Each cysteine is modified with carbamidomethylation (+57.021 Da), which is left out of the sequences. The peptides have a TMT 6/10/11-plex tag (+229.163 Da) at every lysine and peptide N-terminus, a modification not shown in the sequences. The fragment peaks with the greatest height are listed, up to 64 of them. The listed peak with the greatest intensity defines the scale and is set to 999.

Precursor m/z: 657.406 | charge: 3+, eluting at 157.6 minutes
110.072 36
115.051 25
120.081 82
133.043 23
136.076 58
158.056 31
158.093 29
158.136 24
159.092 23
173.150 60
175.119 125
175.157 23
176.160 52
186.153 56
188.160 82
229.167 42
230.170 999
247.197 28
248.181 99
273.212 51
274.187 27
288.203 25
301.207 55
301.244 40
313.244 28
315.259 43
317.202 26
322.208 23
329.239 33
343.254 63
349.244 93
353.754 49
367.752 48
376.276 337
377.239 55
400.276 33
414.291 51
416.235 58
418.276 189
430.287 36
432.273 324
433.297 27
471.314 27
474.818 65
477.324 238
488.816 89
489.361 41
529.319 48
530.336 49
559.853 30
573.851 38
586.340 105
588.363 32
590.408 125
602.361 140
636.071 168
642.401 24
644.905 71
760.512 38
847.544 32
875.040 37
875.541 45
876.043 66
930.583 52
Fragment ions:
376.276: y1
477.324: y2
590.408: y3
760.512: y5
847.544: y6
377.239: b1
367.752: b2(2+)
432.273: b3(2+)
488.816: b4(2+)
930.583: y7-64
349.244: a1
636.071: precursor-64(3+)
120.081: immonium F
230.170: cleaved tag
ID: FKELM(+15.99)SGLITK [confident]
Mods: oxidation on M5
Formula: C82[13C]12H159N16[15N]3O23S
Calculated mass: 1969.1891 Da
Cleavages seen: 9 of 10
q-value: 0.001
From protein: Acetyl-CoA carboxylase (EHUX00137_LOCUS42096, A0A7S3X210)
Taxon: Emiliania huxleyi

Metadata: Species of origin: Emiliania huxleyi. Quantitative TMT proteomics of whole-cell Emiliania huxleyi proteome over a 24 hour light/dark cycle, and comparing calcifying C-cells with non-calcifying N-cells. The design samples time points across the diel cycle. Protein digestion was performed with trypsin. The fragmentation method was HCD, and the measurements were made on Q Exactive HF.